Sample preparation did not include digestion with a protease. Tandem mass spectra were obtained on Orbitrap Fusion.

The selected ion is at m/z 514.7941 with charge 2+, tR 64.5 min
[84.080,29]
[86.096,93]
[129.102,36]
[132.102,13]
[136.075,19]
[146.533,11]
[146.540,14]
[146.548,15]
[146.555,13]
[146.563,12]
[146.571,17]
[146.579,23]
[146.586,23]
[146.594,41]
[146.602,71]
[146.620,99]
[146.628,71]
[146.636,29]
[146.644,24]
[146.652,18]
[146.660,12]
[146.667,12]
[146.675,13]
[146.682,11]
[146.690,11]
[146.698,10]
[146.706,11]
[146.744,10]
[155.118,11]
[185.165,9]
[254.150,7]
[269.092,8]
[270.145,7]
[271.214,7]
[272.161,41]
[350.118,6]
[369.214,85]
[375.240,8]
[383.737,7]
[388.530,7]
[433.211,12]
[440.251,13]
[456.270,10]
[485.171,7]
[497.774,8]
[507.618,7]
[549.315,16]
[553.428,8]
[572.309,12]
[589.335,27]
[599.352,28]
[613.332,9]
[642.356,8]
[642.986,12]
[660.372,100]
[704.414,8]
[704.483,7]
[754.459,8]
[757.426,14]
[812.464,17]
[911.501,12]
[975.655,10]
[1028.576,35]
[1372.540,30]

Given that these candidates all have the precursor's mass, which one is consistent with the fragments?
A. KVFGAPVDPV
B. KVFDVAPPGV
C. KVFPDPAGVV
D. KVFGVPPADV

Best fit: B
Matches (b and y ions) = 2 for A, 8 for B, 2 for C and 2 for D.

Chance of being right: 99%
Annotated peaks: 84.08 = immonium K-NH3, 254.15 = y3-H2O, 272.16 = y3, 369.21 = y4, 375.24 = b3, 433.21 = internal-FDVA, 440.25 = y5, 572.31 = b5-NH3, 589.34 = b5, 642.36 = b6-H2O, 660.37 = b6, 757.43 = b7, 911.50 = b9, 1028.58 = p